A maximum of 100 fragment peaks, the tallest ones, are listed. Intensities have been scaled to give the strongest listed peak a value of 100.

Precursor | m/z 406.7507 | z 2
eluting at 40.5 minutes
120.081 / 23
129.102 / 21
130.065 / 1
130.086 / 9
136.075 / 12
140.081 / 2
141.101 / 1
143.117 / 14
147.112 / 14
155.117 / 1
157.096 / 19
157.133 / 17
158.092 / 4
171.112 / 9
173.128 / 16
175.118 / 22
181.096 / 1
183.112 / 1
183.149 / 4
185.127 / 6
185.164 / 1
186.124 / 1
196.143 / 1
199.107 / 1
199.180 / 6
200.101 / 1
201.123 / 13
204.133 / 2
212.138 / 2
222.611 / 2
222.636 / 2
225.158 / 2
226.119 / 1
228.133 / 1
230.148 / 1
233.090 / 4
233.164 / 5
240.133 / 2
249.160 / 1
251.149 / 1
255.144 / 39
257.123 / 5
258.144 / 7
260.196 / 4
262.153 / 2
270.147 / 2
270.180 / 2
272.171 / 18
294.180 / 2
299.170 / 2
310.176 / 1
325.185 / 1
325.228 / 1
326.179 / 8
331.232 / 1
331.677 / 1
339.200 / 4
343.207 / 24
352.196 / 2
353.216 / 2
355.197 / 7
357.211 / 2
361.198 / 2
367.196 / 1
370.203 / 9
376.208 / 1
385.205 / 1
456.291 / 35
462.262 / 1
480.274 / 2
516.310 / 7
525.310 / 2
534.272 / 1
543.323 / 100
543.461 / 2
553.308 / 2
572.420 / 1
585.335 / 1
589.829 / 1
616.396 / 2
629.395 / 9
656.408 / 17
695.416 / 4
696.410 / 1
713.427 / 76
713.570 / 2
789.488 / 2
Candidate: VGLSLAPR (confidence 0.99)
Chemical formula: C36H65N11O10 | Theoretical neutral mass: 811.4916 Da | Mass error: -5.8 ppm | Organism: Mus musculus | Neutral mass: 811.487 Da
Identified fragments: {"y1": 175.118, "y2": 272.171, "y3": 343.207, "y4": 456.291, "y5": 543.323, "y6": 656.408, "y7": 713.427, "b2": 157.096, "b3": 270.180, "b4": 357.211, "y1-NH3": 158.092, "y2-NH3": 255.144, "y3-NH3": 326.179, "y5-H2O": 525.310, "y7-H2O": 695.416, "b4-H2O": 339.200, "a2": 129.102, "int. GL-CO": 143.117, "int. LA-CO": 157.133, "int. GL": 171.112, "int. LS-CO": 173.128, "int. LS-H2O": 183.112, "int. LA": 185.127, "int. LS": 201.123, "int. GLS-H2O": 240.133, "int. GLS": 258.144}

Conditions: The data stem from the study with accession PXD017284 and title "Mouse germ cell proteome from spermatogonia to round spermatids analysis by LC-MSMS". The sample was prepared from Mus musculus. Sample details: material: male germ cells; fraction: fraction 5. Digested with trypsin. The peptide ions were fragmented by HCD; the mass spectrometer was Q Exactive HF.